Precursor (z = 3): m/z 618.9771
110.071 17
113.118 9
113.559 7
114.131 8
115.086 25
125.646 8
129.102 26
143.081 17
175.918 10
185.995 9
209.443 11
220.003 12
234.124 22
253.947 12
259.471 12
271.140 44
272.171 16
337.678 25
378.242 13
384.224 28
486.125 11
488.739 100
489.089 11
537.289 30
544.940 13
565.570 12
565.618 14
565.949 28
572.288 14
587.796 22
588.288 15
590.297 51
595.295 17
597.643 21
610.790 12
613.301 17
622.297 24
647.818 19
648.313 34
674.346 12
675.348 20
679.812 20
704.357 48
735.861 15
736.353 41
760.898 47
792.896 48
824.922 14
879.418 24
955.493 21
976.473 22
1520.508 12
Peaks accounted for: {"y2": 272.171, "y5": 537.289, "y6": 674.346, "y6++": 337.678, "y10++": 622.297, "y11++": 679.812, "y12++": 736.353, "y13++": 792.896, "y15+++": 595.295, "b2": 143.081, "b3": 271.140, "b4": 384.224, "y10-CH4SO++": 590.297, "y12-CH4SO++": 704.357, "y13-CH4SO++": 760.898, "a2": 115.086, "precursor-CH4SO+++": 597.643, "precursor-NH3+++": 613.301, "imm H": 110.071}
Peptide candidates:
1) AAQLIDM[+15.9949]RQ[+0.9840]HHGAHPR (90%)
Elemental formula: C77H123N29O23S; Calculated mass: 1853.9067 Da; Precursor error: +1.5 ppm; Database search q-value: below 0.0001; Measured neutral mass: 1853.909 Da; Stretches of unproven order: M7-H10, G12-H14, P15-R16

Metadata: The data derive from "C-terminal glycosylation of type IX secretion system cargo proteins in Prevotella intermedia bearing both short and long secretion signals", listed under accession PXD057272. The sample is from Prevotella intermedia ATCC 25611 = DSM 20706. The sample: strain: ATCC 25611; medium: brain-heart infusion and tryptic soy broth with hemin, vitamin K and cysteine; time: 24 h growth. The protease used was trypsin. Tandem mass spectra were obtained on Orbitrap Fusion Lumos.